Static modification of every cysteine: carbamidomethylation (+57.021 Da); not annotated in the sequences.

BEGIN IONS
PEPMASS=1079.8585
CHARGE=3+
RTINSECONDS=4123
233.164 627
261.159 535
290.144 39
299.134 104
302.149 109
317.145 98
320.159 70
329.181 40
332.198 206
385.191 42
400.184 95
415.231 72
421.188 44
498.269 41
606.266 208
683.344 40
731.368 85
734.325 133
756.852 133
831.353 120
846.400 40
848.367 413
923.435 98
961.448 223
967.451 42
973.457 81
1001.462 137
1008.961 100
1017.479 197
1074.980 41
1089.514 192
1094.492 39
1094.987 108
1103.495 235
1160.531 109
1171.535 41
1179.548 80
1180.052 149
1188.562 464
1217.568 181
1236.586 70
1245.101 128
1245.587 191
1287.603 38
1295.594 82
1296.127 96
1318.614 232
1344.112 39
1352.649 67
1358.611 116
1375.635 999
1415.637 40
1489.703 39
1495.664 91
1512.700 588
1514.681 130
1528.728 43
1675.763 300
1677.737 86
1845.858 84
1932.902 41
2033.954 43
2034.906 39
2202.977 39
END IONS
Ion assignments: y2 at 290.14, y3 at 421.19, y5 at 606.27, y6 at 734.33, y7 at 848.37, y8 at 961.45, y9 at 1089.51, y10 at 1217.57, y11 at 1318.61, y12 at 1375.64, y13 at 1512.70, y13²⁺ at 756.85, y14 at 1675.76, y16 at 1845.86, y16²⁺ at 923.44, y17 at 1932.90, y18 at 2033.95, y18²⁺ at 1017.48, y19²⁺ at 1074.98, y20²⁺ at 1103.50, y22²⁺ at 1188.56, y23²⁺ at 1245.10, y25²⁺ at 1352.65, b2 at 261.16, b3 at 332.20, y7-NH3 at 831.35, y12-NH3 at 1358.61, y13-NH3 at 1495.66, y18-NH3²⁺ at 1008.96, y20-H2O²⁺ at 1094.49, y20-NH3²⁺ at 1094.99, y22-H2O²⁺ at 1179.55, y22-NH3²⁺ at 1180.05, y23-NH3²⁺ at 1236.59, y25-NH3²⁺ at 1344.11, b4-H2O at 415.23, b7-H2O at 731.37, a2 at 233.16, internal TTN-H2O at 299.13, internal FAT-H2O at 302.15, internal TTN at 317.15, internal FAT at 320.16, internal NTI at 329.18
Rank 1: LFATTNTIGLGDTSGLYHGTQQINQGQMDR (prob. 0.99)
Elemental formula: C137H217N41O48S
Calculated monoisotopic mass: 3236.5520 Da
Precursor error: +0.5 ppm
Matched intensity: 84%
Cleavages seen: 22 of 29
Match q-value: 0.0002
Protein: Cobaltochelatase subunit CobS (HYPDE_39008, N0BGB3)
Location: 186-215
Observed mass: 3236.554 Da
Residues the ladder does not order: L1-F2, N6-T7, G9-L10, G15-L16, G26-Q27, D29-R30

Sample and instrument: Organism(s): Hyphomicrobium sp. MC8b. Sample details: strain: MC8b; material: cells; medium: mineral minimal medium; time: exponential phase; genome: PRJEB40967. Proteins were subjected to digestion with trypsin. The measurements were made on Q Exactive HF.